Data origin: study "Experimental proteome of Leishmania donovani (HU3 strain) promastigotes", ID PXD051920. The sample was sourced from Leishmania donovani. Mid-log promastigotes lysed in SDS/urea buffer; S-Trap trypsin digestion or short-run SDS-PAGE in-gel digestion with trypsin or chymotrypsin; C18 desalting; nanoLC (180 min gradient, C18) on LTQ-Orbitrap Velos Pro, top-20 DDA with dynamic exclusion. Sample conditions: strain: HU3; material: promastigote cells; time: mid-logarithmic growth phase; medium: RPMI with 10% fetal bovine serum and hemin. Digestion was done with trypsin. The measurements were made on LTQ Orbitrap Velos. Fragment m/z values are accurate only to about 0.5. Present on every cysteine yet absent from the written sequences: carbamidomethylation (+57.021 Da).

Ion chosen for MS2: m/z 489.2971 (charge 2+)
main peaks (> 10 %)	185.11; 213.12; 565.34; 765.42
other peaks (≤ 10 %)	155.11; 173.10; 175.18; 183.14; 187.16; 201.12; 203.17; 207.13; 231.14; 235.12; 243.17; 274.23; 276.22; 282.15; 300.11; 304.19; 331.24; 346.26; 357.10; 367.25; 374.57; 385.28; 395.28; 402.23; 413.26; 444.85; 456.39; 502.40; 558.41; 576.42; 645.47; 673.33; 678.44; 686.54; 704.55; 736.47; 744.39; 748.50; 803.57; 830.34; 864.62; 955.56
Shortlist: {"LVSLYQVR": "secure"}
Elemental formula: C45H76N12O12
Theoretical neutral mass: 976.5706 Da
Intensity explained: 82%
Bond coverage: 6 of 7
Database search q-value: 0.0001
Neutral mass: 976.580 Da
Residues the ladder does not order: L1-V2
Peak identities: 175.18 is y1; 185.11 is a2; 213.12 is b2; 274.23 is y2; 282.15 is b3-18; 300.11 is b3; 395.28 is b4-18; 402.23 is y3; 413.26 is b4; 558.41 is b5-18; 565.34 is y4; 576.42 is b5; 678.44 is y5; 748.50 is y6-17; 765.42 is y6